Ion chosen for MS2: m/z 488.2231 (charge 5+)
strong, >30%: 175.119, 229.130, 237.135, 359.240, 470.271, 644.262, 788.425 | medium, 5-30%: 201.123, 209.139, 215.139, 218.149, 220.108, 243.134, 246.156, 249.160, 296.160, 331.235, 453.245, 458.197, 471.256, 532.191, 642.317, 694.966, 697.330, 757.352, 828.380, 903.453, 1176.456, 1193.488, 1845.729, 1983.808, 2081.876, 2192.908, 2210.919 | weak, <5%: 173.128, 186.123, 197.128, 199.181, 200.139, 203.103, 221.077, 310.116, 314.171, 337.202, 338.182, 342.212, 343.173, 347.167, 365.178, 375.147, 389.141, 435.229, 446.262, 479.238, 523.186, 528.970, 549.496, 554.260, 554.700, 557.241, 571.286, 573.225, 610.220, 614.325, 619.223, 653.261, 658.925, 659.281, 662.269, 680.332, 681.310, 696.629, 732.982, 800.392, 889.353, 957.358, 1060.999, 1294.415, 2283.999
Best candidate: unknown
Measured neutral mass: 2436.079 Da

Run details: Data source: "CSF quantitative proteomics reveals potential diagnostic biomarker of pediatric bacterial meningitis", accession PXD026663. The sample derives from Homo sapiens. CSF 50 ul, RapigestSF denaturation, DTT reduction, IAM alkylation, overnight trypsin digestion, desalting; nanoLC (EASY-nLC 1000) Q Exactive Plus, 120 min gradient, DDA HCD. The sample: material: cerebrospinal fluid. The enzyme used for digestion was trypsin. The peak lists were processed by MaxQuant, which moves fragments of known charge to their 1+ m/z.